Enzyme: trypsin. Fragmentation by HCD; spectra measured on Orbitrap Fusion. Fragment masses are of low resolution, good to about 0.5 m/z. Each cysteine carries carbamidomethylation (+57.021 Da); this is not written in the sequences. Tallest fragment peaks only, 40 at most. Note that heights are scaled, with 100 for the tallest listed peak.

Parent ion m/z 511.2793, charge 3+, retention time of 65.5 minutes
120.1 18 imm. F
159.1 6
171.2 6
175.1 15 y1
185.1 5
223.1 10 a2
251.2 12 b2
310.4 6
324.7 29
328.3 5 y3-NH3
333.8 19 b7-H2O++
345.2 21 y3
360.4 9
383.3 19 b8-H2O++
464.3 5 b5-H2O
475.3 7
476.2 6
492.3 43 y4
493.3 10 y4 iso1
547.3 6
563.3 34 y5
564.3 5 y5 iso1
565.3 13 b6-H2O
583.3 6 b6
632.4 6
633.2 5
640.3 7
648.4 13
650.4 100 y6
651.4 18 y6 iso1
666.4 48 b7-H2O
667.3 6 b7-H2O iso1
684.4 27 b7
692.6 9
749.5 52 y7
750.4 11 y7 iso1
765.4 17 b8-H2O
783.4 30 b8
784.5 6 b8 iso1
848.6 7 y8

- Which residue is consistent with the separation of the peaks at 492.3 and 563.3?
  Peak-to-peak difference 71.0; matches alanine (A), residue mass 71.0.

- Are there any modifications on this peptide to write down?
  No, none to report.

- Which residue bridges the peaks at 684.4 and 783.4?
  The residue matching the gap of 99.0 is valine (V), residue mass 99.1.

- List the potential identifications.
  HLGSSTTVVSAFGLR (99%)

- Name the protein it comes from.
  Ppx/GppA family phosphatase (HKX05_06245, A0A7Y7QU69, Sphingomonas sanguinis), residues 276 to 290; the same sequence is also encoded elsewhere (other genes: 3).

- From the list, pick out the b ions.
  b2, b6, b7 and b8.

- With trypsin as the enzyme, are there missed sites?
  Zero.

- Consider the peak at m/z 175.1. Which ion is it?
  The ion y1 gives the peak at m/z 175.1; it corresponds to the last residue (R), charge 1+.